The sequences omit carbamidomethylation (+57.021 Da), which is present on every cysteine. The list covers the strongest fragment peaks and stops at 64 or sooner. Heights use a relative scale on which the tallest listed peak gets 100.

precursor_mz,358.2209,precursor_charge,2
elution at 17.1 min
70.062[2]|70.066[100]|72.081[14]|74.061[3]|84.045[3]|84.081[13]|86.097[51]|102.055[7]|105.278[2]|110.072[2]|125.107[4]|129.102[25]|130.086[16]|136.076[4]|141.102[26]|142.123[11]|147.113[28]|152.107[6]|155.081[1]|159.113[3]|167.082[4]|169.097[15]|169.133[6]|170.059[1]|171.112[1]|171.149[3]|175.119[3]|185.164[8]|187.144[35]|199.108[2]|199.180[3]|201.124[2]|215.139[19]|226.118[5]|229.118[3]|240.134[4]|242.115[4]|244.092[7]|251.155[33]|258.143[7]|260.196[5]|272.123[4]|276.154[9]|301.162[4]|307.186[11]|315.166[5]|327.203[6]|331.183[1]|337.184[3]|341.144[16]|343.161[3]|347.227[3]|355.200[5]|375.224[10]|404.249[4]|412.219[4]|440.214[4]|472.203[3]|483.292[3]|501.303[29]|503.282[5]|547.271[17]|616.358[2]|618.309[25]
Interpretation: LTPGSIK
Confidence: good, 95%
Modified residues: none
Elemental formula: C32H58N8O10
Theoretical neutral mass: 714.4276 Da
Explained intensity: 60%
Backbone bonds with an ion: 5 of 6
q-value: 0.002
From protein: Calponin-homology (CH) domain-containing protein (PSYICH_LOCUS6428, A0A9P0CT23)
Residues: 46-52
Precursor neutral mass: 714.427 Da
Peak identities: {"immonium P": 70.066, "immonium T": 74.061, "immonium K-NH3": 84.081, "immonium L/I": 86.097, "y_1-H2O": 129.102, "y_1-NH3": 130.086, "y_1": 147.113, "int(PG)": 155.081, "int(TP-CO)": 171.112, "a_2": 187.144, "int(TP)": 199.108, "int(SI)": 201.124, "b_2": 215.139, "int(GSI-H2O)": 240.134, "int(PGS)": 242.115, "y_5²⁺": 251.155, "int(GSI)": 258.143, "y_2": 260.196, "int(TPGS)": 343.161, "y_3": 347.227, "int(PGSI)": 355.200, "y_4": 404.249, "y_5-H2O": 483.292, "y_5": 501.303}

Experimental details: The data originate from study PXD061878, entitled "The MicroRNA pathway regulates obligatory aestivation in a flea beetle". Taxonomy: Psylliodes chrysocephalus. Conditions of this sample: material: whole body, adult females (pool of 4). Digested with trypsin. Instrument: Q Exactive, HCD.